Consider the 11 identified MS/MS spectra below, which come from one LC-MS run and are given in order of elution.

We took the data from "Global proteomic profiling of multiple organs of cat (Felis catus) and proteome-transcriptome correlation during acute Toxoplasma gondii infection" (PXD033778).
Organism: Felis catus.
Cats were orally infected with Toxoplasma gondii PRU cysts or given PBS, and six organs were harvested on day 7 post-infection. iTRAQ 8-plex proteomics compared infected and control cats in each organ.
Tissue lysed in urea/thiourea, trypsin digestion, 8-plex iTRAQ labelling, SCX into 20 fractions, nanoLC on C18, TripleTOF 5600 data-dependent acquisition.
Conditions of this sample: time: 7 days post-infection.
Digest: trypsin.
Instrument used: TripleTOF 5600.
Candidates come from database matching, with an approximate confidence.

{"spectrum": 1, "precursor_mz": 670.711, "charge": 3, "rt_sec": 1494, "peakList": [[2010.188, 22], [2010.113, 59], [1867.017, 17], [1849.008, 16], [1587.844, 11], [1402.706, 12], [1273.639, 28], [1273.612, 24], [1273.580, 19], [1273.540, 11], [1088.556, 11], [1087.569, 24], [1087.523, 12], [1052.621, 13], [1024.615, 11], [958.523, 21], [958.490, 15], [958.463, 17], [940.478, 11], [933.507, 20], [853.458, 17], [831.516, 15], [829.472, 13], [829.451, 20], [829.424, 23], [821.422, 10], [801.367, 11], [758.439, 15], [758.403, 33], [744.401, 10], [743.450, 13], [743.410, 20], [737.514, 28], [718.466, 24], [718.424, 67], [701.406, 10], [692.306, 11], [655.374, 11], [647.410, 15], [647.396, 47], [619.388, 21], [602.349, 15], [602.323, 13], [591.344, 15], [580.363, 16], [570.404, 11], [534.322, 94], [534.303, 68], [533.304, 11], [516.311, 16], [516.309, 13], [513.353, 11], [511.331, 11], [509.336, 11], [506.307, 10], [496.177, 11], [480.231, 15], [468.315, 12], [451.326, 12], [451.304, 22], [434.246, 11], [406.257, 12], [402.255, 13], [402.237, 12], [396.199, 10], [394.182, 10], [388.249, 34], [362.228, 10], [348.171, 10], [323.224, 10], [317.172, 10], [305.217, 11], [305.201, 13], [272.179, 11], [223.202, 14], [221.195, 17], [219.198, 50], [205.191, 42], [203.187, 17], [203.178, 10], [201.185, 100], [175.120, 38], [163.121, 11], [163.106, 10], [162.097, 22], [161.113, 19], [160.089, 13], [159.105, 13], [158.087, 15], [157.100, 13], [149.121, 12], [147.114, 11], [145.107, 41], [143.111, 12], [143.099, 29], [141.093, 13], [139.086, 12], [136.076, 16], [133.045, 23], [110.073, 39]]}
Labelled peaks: 175.120 = y1+ | 591.344 = b4++ | 602.323 = y5+ | 655.374 = b6++ | 701.406 = y6+ | 737.514 = b1+ | 758.403 = y7+ | 829.451 = y8+ | 853.458 = b10-NH3++ | 940.478 = y9-H2O+ | 958.490 = y9+ | 1052.621 = b3+ | 1087.523 = y10+ | 1273.612 = y11+ | 2010.113 = precursor+
Best hit: (itraq8)-K(itraq8)WEEAGVAENLR (highly likely)
Modified residues: an iTRAQ 8-plex tag on the N-terminus and an iTRAQ 8-plex tag on K1
Residues whose order the peaks leave open: A8-L11

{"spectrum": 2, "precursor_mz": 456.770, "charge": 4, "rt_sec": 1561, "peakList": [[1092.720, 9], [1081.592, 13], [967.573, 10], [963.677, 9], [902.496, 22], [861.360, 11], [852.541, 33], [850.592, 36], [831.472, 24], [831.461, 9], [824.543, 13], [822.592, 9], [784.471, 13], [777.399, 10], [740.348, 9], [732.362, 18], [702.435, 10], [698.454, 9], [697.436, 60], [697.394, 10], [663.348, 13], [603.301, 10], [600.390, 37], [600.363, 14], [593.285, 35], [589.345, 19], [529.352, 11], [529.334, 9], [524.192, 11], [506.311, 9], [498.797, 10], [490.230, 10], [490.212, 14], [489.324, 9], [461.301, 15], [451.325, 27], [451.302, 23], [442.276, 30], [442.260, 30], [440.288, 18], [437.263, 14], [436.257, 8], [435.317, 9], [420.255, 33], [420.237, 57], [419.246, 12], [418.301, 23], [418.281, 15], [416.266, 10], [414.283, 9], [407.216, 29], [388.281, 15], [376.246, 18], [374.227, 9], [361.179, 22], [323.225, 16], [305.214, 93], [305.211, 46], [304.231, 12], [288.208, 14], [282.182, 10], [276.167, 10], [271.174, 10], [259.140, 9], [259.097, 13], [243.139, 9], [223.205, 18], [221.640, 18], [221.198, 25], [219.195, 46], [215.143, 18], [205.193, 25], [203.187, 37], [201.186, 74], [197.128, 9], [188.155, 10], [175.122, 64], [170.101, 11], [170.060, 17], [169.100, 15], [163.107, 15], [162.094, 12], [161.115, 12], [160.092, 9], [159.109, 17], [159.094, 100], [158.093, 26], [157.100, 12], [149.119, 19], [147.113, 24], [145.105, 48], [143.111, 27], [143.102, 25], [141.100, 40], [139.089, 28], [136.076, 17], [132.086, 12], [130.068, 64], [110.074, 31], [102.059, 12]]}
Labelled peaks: 158.093 = y1-NH3+ | 175.122 = y1+ | 305.211 = tag ion | 361.179 = y3+ | 418.301 = b1+ | 490.230 = y4+ | 603.301 = y5+ | 732.362 = y6+ | 822.592 = a2+ | 850.592 = b2+ | 963.677 = b3+ | 1092.720 = b4+
Best hit: (itraq8)-LK(itraq8)IEELEGER (highly likely)
Modified residues: an iTRAQ 8-plex tag on the N-terminus and an iTRAQ 8-plex tag on K2
Taxon: Felis catus
Residues whose order the peaks leave open: G8-E9

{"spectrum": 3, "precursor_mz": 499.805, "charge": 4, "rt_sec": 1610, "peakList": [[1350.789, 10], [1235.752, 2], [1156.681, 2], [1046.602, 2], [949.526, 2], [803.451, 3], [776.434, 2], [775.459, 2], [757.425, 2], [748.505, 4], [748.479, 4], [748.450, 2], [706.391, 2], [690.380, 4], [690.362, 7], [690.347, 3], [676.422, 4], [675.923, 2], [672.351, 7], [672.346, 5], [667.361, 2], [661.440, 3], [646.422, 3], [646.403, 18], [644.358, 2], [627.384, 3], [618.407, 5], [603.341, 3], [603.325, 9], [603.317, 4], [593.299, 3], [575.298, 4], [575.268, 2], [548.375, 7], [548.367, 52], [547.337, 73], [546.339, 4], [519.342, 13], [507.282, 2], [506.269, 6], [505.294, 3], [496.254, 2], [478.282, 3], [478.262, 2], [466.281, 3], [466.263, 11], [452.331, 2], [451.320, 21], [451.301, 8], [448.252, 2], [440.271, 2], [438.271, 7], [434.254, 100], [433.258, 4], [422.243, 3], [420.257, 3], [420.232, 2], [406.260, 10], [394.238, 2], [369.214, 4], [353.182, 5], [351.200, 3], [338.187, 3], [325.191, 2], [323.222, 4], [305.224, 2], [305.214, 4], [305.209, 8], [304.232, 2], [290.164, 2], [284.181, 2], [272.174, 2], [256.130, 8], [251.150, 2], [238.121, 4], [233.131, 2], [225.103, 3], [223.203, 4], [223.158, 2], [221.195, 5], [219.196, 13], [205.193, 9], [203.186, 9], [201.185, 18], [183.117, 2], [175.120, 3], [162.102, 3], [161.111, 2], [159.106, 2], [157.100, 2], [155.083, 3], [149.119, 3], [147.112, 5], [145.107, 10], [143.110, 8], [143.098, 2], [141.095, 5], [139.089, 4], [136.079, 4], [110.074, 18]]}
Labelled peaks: 110.074 = immonium H | 251.150 = internal LH | 256.130 = internal PGT | 305.209 = tag ion | 351.200 = internal VPPG | 353.182 = internal PPGT | 369.214 = internal PGTL | 406.260 = a1+ | 434.254 = b1+ | 451.320 = y1+ | 466.263 = internal PPGTL | 506.269 = internal PGTLH | 519.342 = a2+ | 547.337 = b2+ | 548.367 = y2+ | 593.299 = internal PGTLHS | 603.325 = internal PPGTLH | 618.407 = a3+ | 627.384 = y9++ | 646.403 = b3+ | 661.440 = y3+ | 748.479 = y4+ | 1156.681 = y8+ | 1235.752 = y9-H2O+ | 1350.789 = y10+
Best hit: (itraq8)-ELVPPGTLHSLPK(itraq8) (almost certain)
Modified residues: an iTRAQ 8-plex tag on the N-terminus and an iTRAQ 8-plex tag on K13
Taxon: Felis catus
Residues whose order the peaks leave open: G6-H9

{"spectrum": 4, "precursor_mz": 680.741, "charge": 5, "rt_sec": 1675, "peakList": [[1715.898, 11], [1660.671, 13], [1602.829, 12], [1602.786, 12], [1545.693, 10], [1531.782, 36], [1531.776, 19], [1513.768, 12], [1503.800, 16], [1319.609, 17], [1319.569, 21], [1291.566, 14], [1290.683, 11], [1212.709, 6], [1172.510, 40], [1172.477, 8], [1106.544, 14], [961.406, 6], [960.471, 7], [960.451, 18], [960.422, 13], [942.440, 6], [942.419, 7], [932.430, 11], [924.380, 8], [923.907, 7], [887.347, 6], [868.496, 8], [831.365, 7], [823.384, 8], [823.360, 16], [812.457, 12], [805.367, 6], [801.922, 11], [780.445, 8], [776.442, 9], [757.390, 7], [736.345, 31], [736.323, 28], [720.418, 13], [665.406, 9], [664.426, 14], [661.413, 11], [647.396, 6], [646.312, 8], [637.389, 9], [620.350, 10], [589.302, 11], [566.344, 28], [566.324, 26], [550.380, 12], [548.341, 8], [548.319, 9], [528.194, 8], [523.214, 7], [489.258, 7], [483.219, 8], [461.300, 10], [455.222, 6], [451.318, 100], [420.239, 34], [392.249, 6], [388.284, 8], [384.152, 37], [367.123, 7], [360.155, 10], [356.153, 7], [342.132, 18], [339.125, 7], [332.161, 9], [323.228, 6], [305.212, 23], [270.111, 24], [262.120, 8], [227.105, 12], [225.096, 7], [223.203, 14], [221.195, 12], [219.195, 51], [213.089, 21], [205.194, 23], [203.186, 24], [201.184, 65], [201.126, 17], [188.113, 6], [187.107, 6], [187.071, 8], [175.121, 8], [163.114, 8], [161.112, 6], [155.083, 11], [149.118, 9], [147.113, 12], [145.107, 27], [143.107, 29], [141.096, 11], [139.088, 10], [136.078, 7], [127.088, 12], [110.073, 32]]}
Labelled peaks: 110.073 = immonium H | 305.212 = tag ion | 342.132 = internal PED | 360.155 = internal PDF | 392.249 = a1+ | 420.239 = b1+ | 451.318 = y1+ | 528.194 = internal PEDAD | 548.341 = y2-H2O+ | 566.344 = y2+ | 647.396 = y3-H2O+ | 661.413 = internal DLK(itraq8) | 665.406 = y3+ | 736.345 = b5+ | 776.442 = internal DLK(itraq8)D | 780.445 = y4+ | 805.367 = b6-H2O+ | 823.384 = b6+ | 942.419 = b7-H2O+ | 960.422 = b7+ | 1172.510 = b9+ | 1319.569 = b10+ | 1545.693 = b12+ | 1660.671 = b13+
Best hit: (itraq8)-DGSGDSHPDFPEDADIDLK(itraq8)DVDK(itraq8) (almost certain)
Modified residues: an iTRAQ 8-plex tag on the N-terminus, an iTRAQ 8-plex tag on K19 and an iTRAQ 8-plex tag on K23
Taxon: Felis catus
Residues whose order the peaks leave open: G2-D5, P8-D9, P11-E12, A14-K19

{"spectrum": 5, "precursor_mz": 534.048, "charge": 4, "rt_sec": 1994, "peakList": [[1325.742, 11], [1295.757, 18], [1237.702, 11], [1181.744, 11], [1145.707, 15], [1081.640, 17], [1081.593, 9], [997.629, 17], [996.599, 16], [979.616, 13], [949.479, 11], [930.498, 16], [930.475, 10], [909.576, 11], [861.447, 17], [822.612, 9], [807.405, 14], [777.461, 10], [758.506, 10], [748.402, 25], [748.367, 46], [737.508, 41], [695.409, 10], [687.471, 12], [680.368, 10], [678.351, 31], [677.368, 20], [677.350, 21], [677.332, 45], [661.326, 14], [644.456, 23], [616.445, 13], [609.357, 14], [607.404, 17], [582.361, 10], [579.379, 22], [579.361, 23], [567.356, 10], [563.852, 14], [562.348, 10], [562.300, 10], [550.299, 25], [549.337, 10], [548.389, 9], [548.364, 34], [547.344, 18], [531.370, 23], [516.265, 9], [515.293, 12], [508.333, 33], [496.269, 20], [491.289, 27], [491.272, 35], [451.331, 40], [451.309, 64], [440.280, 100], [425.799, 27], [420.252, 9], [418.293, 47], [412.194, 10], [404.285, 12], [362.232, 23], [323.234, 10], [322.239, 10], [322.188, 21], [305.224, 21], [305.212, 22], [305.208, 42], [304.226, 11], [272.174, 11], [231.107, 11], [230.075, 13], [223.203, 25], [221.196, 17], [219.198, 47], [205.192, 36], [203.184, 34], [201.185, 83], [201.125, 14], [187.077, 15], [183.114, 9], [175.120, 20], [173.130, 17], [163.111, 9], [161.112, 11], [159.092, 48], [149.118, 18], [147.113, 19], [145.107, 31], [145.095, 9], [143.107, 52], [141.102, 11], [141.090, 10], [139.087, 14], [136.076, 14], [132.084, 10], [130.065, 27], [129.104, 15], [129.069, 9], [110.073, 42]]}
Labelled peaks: 175.120 = y1+ | 305.212 = tag ion | 322.188 = y2+ | 425.799 = b2++ | 550.299 = y4+ | 563.852 = b4++ | 661.326 = y5-NH3+ | 678.351 = y5+ | 737.508 = b1+ | 807.405 = y6+ | 822.612 = a2+
Best hit: (itraq8)-K(itraq8)LFEAEEQDLFR (highly likely)
Modified residues: an iTRAQ 8-plex tag on the N-terminus and an iTRAQ 8-plex tag on K1
Taxon: Felis catus
Residues whose order the peaks leave open: F3-E4, A5-E6, D9-L10

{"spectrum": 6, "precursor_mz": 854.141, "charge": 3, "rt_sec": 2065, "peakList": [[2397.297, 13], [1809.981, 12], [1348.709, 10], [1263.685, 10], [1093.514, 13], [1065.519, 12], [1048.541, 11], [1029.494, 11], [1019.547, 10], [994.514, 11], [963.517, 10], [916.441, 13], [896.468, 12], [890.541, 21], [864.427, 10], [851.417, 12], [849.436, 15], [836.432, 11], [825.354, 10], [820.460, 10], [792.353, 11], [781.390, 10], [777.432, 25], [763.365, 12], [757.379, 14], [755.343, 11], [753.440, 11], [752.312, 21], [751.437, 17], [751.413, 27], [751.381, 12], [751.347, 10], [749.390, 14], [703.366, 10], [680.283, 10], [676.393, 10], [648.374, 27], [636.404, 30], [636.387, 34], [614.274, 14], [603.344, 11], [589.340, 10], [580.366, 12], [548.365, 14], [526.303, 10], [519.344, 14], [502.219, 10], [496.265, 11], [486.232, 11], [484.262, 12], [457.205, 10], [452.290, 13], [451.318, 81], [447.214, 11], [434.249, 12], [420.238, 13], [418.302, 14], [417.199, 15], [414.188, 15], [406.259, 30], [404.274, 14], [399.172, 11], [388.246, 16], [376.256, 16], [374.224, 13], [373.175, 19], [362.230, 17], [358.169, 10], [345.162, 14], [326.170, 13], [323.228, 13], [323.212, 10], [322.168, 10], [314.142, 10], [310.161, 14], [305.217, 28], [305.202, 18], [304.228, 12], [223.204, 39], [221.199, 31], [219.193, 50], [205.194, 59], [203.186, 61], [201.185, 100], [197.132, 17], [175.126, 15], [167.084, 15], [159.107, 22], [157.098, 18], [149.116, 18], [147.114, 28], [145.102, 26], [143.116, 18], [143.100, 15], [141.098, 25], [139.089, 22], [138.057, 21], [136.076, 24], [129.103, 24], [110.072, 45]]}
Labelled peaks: 406.259 = b1+ | 451.318 = y1+ | 519.344 = b2+ | 636.404 = y3+ | 777.432 = b4+ | 1019.547 = b6+
Best hit: (itraq8)-TIEELEK(itraq8)DMLNGQK(itraq8) (highly likely)
Modified residues: an iTRAQ 8-plex tag on the N-terminus, an iTRAQ 8-plex tag on K7 and an iTRAQ 8-plex tag on K14
Taxon: Felis catus
Residues whose order the peaks leave open: L5-E6, K7-N11, G12-Q13

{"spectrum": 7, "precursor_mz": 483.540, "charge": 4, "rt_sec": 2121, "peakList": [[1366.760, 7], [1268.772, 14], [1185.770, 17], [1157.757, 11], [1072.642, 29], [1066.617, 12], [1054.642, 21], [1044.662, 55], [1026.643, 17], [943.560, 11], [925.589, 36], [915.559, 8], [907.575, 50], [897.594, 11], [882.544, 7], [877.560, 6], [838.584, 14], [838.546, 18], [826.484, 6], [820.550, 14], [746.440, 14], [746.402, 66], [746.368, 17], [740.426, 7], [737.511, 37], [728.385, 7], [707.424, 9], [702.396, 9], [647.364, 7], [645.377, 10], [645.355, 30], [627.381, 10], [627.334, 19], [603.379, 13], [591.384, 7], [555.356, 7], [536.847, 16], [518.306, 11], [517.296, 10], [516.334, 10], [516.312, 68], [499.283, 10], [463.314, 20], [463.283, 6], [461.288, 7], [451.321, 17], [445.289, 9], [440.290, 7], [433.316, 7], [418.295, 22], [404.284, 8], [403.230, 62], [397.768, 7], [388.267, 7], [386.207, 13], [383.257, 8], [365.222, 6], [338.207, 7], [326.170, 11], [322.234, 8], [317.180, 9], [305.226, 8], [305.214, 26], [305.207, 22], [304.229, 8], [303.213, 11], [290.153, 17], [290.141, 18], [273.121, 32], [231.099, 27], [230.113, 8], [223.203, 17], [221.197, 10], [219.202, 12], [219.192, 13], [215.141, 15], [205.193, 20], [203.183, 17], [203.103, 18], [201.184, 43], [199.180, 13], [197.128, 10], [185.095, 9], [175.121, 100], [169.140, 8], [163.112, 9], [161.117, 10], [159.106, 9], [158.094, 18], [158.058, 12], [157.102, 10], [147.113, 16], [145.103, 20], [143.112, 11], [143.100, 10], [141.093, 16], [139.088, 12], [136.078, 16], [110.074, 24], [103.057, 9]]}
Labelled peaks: 158.094 = y1-NH3+ | 175.121 = y1+ | 203.103 = internal TE-CO | 231.099 = internal TE | 273.121 = y2-NH3+ | 290.141 = y2+ | 305.214 = tag ion | 386.207 = y3-NH3+ | 403.230 = y3+ | 499.283 = y4-NH3+ | 516.312 = y4+ | 645.355 = y5+ | 728.385 = y6-H2O+ | 737.511 = b1+ | 746.402 = y6+ | 820.550 = b2-H2O+ | 838.546 = b2+ | 897.594 = a3+ | 907.575 = b3-H2O+ | 925.589 = b3+ | 1044.662 = a4+ | 1054.642 = b4-H2O+ | 1072.642 = b4+ | 1268.772 = b6-H2O+
Best hit: (itraq8)-K(itraq8)TSFLTELIDR (almost certain)
Modified residues: an iTRAQ 8-plex tag on the N-terminus and an iTRAQ 8-plex tag on K1
Taxon: Felis catus
Residues whose order the peaks leave open: none

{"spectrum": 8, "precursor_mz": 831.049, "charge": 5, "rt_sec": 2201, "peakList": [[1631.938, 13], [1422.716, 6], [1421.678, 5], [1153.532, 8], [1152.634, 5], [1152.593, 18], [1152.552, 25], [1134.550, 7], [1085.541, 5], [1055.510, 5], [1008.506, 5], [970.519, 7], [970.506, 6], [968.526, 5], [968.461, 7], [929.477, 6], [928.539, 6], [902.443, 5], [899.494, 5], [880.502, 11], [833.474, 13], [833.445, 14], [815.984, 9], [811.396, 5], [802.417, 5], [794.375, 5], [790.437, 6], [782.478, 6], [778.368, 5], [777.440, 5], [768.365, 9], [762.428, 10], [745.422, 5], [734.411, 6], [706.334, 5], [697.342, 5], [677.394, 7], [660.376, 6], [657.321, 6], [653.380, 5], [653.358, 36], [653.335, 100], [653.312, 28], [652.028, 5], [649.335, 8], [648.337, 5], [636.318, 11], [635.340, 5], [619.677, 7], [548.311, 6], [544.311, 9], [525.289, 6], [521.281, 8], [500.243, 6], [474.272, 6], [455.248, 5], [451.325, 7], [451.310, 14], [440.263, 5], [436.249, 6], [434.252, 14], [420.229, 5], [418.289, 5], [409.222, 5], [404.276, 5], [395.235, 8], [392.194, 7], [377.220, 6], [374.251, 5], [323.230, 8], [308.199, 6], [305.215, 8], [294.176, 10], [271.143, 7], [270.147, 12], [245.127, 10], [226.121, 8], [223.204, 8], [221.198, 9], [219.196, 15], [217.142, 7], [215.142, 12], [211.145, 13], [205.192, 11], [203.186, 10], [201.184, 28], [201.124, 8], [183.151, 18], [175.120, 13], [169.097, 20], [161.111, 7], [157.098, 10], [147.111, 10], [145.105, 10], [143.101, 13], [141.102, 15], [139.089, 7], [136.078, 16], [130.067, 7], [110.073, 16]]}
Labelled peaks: 110.073 = immonium H | 175.120 = y1+ | 245.127 = y2-NH3+ | 392.194 = y3-NH3+ | 409.222 = y3+ | 434.252 = b1+ | 521.281 = b2+ | 544.311 = b9+++ | 619.677 = b11+++ | 635.340 = y5-H2O+ | 636.318 = y5-NH3+ | 649.335 = b3+ | 652.028 = b12+++ | 653.335 = y5+ | 762.428 = b4+ | 768.365 = y6+ | 815.984 = b9++ | 833.474 = b5+ | 880.502 = b10++ | 968.461 = y8+ | 968.526 = b12-H2O++ | 970.519 = b6+ | 1055.510 = y9+ | 1134.550 = y10-H2O+ | 1152.552 = y10+ | 1421.678 = y13+
Best hit: (itraq8)-ESQLAHIK(itraq8)DEPPPLSPAPLTPATPSSLDPFFSR (almost certain)
Modified residues: an iTRAQ 8-plex tag on the N-terminus and an iTRAQ 8-plex tag on K8
Taxon: Felis catus
Residues whose order the peaks leave open: I7-D9, P13-T20, P21-T23, S26-L27, P29-F30, F31-S32

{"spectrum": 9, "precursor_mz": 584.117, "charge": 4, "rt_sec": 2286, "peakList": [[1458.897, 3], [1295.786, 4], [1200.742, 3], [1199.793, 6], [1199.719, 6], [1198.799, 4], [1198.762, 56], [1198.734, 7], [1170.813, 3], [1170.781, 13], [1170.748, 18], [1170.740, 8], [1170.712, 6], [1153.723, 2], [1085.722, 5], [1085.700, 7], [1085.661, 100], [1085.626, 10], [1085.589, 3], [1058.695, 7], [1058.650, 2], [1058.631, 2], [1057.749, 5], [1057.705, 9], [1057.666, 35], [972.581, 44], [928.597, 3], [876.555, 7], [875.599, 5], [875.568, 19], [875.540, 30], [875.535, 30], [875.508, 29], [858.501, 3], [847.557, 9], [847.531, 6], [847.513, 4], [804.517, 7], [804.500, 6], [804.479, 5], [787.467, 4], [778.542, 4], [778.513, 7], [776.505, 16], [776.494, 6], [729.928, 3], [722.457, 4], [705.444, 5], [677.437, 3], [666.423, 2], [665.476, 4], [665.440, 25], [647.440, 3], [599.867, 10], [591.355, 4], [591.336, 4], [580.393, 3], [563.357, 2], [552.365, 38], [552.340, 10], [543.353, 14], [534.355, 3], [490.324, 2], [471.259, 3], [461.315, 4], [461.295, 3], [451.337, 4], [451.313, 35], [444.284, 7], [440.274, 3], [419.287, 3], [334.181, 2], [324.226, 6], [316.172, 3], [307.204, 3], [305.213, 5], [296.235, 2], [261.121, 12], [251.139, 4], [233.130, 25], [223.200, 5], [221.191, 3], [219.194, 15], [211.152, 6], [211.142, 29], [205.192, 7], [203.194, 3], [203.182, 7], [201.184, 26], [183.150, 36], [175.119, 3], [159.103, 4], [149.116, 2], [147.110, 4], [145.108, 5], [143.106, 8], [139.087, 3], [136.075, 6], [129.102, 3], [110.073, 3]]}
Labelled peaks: 136.075 = immonium Y | 305.213 = tag ion | 324.226 = y3-H2O++ | 451.313 = y1+ | 461.315 = b1+ | 471.259 = internal IPYP | 534.355 = y2-H2O+ | 552.365 = y2+ | 580.393 = a2+ | 591.355 = b2-NH3+ | 647.440 = y3-H2O+ | 665.440 = y3+ | 677.437 = a3+ | 705.444 = b3+ | 729.928 = b10++ | 776.505 = a4+ | 778.542 = y4+ | 787.467 = b4-NH3+ | 804.500 = b4+ | 858.501 = b5-NH3+ | 875.540 = b5+ | 875.599 = y5+ | 972.581 = b6+ | 1085.661 = b7+ | 1198.762 = b8+ | 1458.897 = b10+
Best hit: (itraq8)-RFPVAPLIPYPLITK(itraq8) (almost certain)
Modified residues: an iTRAQ 8-plex tag on the N-terminus and an iTRAQ 8-plex tag on K15
Taxon: Felis catus
Residues whose order the peaks leave open: F2-P3, P9-Y10

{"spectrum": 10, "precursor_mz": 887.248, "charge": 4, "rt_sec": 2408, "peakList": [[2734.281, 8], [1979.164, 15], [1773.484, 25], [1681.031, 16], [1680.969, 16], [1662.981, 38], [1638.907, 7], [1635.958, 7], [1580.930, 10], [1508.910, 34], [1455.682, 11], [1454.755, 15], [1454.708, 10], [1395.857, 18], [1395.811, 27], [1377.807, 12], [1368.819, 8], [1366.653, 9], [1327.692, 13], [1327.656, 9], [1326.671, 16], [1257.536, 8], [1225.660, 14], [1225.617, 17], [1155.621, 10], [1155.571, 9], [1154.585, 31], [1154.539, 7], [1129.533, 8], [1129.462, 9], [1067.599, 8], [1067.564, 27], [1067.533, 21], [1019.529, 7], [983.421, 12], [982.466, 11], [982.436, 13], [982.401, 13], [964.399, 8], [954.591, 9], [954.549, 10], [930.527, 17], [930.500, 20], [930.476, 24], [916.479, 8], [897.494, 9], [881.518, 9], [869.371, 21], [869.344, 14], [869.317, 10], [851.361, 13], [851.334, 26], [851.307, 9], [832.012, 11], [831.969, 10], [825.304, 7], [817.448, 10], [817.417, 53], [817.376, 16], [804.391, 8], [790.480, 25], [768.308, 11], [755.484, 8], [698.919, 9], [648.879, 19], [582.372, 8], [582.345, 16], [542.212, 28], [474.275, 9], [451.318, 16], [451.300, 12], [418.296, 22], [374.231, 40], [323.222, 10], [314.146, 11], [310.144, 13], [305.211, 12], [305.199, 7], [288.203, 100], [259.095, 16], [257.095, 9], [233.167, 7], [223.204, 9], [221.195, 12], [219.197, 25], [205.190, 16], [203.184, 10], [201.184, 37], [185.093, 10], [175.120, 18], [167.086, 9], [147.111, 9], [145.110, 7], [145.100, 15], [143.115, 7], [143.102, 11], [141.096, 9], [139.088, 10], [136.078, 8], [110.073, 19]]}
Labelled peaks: 110.073 = immonium H | 175.120 = y1+ | 288.203 = y2+ | 305.211 = tag ion | 418.296 = b1+ | 474.275 = y4+ | 648.879 = b6++ | 790.480 = b9++ | 817.417 = y7+ | 832.012 = b10-H2O++ | 881.518 = b11-H2O++ | 930.500 = y8+ | 954.549 = b12++ | 1019.529 = y19++ | 1067.564 = y9+ | 1154.585 = y10+ | 1225.617 = y11+ | 1326.671 = y12+ | 1377.807 = b7-H2O+ | 1395.811 = b7+ | 1454.755 = y13+ | 1508.910 = b8+ | 1662.981 = b10-H2O+ | 1680.969 = b10+ | 1773.484 = precursor++ | 1979.164 = b13+
Best hit: (itraq8)-LSK(itraq8)EETVLATVQALQTASHLSQQADLR (almost certain)
Modified residues: an iTRAQ 8-plex tag on the N-terminus and an iTRAQ 8-plex tag on K3
Taxon: Felis catus
Residues whose order the peaks leave open: S2-T6, V11-Q12, S21-Q23, A24-D25

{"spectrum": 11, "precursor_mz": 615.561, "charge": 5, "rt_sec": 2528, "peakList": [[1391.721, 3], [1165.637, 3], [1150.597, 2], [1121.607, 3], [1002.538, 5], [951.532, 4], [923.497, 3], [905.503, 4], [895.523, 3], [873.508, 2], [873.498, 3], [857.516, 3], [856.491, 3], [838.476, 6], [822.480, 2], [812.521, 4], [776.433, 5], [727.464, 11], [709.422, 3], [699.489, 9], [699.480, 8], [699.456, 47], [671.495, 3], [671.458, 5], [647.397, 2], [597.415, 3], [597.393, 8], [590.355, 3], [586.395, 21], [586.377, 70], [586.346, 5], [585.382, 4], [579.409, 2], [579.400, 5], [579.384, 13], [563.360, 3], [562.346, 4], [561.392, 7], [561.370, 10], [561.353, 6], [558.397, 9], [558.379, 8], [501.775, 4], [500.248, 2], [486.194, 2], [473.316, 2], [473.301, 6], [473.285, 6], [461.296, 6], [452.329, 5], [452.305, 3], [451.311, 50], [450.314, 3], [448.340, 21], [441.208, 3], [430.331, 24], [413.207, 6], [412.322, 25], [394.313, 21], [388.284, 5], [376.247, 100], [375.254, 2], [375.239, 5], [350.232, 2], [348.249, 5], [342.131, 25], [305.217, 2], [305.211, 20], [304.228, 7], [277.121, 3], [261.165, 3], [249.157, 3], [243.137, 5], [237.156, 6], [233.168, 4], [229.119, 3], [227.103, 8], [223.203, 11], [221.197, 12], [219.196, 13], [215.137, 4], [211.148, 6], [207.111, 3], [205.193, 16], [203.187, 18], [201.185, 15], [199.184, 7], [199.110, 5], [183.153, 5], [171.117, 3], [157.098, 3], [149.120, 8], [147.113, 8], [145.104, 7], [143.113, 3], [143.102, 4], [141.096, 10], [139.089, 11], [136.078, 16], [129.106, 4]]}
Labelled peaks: 136.078 = immonium Y | 305.211 = tag ion | 342.131 = internal PED | 348.249 = a1+ | 376.247 = b1+ | 451.311 = y1+ | 473.301 = b2+ | 558.397 = a3+ | 586.395 = b3+ | 647.397 = internal DVK(itraq8) | 699.480 = b4+ | 727.464 = y3+ | 856.491 = y4+ | 873.498 = internal PEDVK(itraq8) | 1002.538 = internal PEDVK(itraq8)E | 1165.637 = b16-NH3++
Best hit: (itraq8)-APIILGSPEDVK(itraq8)EFLEIYK(itraq8) (highly likely)
Modified residues: an iTRAQ 8-plex tag on the N-terminus, an iTRAQ 8-plex tag on K12 and an iTRAQ 8-plex tag on K19
Taxon: Felis catus
Residues whose order the peaks leave open: L5-L15, I17-Y18